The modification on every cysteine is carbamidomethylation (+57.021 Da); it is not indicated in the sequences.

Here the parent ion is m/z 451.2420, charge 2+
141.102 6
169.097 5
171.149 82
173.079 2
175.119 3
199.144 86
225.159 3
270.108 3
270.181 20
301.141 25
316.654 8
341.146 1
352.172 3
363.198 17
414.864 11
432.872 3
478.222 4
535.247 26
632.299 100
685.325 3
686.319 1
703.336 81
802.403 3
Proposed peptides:
1) VVAPGDSTR 99%
Mass error: +3.3 ppm
Matched intensity: 91%
Bonds covered: 7 of 8
Protein match: Ubiquitin-like modifier-activating enzyme ATG7 (ATG7, O95352)
Position in protein: 556-564
Neutral mass: 900.469 Da
Stretches of unproven order: S7-T8
Assigned peaks:
m/z 141.102: int AP-CO
m/z 169.097: int AP
m/z 171.149: a2+
m/z 175.119: y1+
m/z 199.144: b2+
m/z 270.108: int PGD
m/z 270.181: b3+
m/z 316.654: y6++
m/z 341.146: int APGD
m/z 352.172: y7++
m/z 363.198: y3+
m/z 478.222: y4+
m/z 535.247: y5+
m/z 632.299: y6+
m/z 685.325: y7-H2O+
m/z 703.336: y7+
m/z 802.403: y8+

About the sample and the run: Sample organism: Homo sapiens. Which fragmentation method? HCD.